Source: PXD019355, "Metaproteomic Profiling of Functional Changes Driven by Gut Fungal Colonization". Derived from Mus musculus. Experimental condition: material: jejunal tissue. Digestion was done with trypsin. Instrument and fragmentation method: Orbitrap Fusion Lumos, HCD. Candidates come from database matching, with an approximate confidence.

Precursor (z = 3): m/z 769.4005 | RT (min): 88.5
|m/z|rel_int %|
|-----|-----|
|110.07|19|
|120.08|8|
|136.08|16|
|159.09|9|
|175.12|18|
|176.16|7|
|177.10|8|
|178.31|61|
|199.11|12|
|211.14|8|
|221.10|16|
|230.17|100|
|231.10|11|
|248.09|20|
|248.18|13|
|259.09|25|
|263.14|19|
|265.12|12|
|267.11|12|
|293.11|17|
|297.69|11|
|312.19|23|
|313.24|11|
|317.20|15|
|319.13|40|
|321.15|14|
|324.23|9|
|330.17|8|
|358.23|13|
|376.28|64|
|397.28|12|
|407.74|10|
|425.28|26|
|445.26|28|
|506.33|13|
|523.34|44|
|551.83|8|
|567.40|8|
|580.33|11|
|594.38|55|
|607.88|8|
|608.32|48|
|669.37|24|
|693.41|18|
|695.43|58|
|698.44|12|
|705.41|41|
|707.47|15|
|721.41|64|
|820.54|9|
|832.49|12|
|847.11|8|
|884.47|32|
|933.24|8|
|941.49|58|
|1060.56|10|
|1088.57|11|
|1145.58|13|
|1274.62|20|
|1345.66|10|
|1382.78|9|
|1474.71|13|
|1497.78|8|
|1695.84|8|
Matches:
1. (tmt)-SQYLYGFGEAEHTAFK(tmt) [very strong]
Mods: a TMT 6/10/11-plex tag on the N-terminus and a TMT 6/10/11-plex tag on K16
Molecular formula: C102[13C]8H158N22[15N]2O30
Calculated mass: 2305.1785 Da
Bonds covered: 15 of 15
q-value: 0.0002
Organism: Mus musculus
Precursor neutral mass: 2305.180 Da
Peptide ends: one end was not made by the enzyme
Residues the ladder does not order: none
Fragment assignments: 110.07 (imm. H); 120.08 (imm. F); 136.08 (imm. Y); 230.17 (cleaved tag); 267.11 (internal EH); 297.69 (y3++); 317.20 (b1); 376.28 (y1); 407.74 (y5-H2O++); 445.26 (b2); 523.34 (y2); 580.33 (a3); 594.38 (y3); 608.32 (b3); 693.41 (a4); 695.43 (y4); 721.41 (b4); 832.49 (y5); 884.47 (b5); 941.49 (b6); 1060.56 (a7); 1088.57 (b7); 1145.58 (b8); 1274.62 (b9); 1345.66 (b10); 1474.71 (b11)